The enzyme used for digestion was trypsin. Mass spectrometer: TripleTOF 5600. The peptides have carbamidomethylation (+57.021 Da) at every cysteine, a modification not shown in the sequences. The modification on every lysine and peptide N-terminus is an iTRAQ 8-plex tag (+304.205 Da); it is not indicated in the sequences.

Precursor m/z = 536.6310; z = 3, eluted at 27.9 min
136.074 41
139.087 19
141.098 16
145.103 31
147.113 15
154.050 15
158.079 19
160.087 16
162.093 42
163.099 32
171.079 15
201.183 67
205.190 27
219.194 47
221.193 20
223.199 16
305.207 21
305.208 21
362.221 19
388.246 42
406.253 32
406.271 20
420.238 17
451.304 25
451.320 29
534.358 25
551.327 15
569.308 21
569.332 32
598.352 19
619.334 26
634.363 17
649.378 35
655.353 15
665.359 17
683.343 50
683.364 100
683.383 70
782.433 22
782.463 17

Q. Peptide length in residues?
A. Peptide length = 8 residues.

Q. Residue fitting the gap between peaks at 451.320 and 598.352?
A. The difference is 147.032, which corresponds to methionine (M) with oxidation, residue mass 147.035.

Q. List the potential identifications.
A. TYNVLDM(+15.99)K (near certain, 99%)

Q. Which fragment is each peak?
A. 136.074 (imm. Y) | 406.253 (b1) | 451.320 (y1) | 534.358 (y2-CH4SO) | 569.332 (b2) | 598.352 (y2) | 649.378 (y3-CH4SO) | 665.359 (b3-H2O) | 683.364 (b3) | 782.433 (b4)

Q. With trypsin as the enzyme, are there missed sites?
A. None.